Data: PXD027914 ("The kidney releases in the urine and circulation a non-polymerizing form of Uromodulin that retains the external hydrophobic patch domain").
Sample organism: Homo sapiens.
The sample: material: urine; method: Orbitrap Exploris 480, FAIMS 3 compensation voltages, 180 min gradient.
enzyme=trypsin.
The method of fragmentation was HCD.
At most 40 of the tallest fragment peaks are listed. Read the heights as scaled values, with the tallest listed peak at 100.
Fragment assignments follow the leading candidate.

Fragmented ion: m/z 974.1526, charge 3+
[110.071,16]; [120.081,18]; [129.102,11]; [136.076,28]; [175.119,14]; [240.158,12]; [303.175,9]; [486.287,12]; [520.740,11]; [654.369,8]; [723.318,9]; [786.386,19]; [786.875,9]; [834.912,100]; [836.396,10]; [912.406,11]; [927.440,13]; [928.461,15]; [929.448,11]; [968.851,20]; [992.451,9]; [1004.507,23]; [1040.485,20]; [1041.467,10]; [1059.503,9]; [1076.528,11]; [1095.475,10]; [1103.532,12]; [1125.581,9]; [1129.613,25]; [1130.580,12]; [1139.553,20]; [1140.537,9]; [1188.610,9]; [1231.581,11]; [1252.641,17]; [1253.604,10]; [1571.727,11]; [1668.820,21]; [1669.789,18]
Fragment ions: 110.071 = immonium H, 175.119 = y1, 786.386 = y13++, 834.912 = y14++, 1040.485 = b9, 1139.553 = b10, 1252.641 = b11, 1668.820 = y14
Proposed peptide: LQIHSM[+15.9949]ADQVLPPGWQEEQAITWAR
Certainty: 90%
Next best: none in contention
Mods: oxidation on M6
Theoretical neutral mass: 2919.4338 Da
Error: +0.8 ppm
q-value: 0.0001
Source protein: Diamine oxidase [copper-containing] (AOC1, P19801)